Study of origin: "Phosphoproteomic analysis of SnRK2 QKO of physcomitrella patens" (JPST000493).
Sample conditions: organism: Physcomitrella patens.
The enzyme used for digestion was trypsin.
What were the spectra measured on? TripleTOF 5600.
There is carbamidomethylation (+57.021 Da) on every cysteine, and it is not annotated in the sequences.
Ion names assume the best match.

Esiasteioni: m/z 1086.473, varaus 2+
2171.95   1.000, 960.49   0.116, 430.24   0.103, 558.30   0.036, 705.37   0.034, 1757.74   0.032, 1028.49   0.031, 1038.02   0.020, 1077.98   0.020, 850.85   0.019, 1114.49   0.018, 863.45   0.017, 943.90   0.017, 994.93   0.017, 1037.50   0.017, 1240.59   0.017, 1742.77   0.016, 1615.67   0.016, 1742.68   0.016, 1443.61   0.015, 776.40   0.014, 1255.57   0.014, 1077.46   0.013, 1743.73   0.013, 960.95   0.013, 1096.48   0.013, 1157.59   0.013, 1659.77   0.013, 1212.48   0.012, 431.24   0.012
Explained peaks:
430.24,y4
558.30,y5 +Q
705.37,y6 +F
776.40,y7 +A
863.45,y8 +S
960.49,y9 +P
1255.57,y11 +S(ph)Q
1443.61,y13 +ST
850.85,y15(2+) +PC
1757.74,y16 +G
943.90,y17(2+) +E
1212.48,b11
1742.68,b16
1157.59,y11-98
1659.77,y16-98
1114.49,b11-98
1037.50,precursor-98(2+)
1077.46,precursor-18(2+)
1077.98,precursor-17(2+)
2171.95,precursor
Best hit: IATEGPCSTS(ph)QPSAFQPSAR
Conf.: 80%
Runners-up: IATEGPCS(ph)TSQPSAFQPSAR, 10%; IATEGPCST(ph)SQPSAFQPSAR, 10%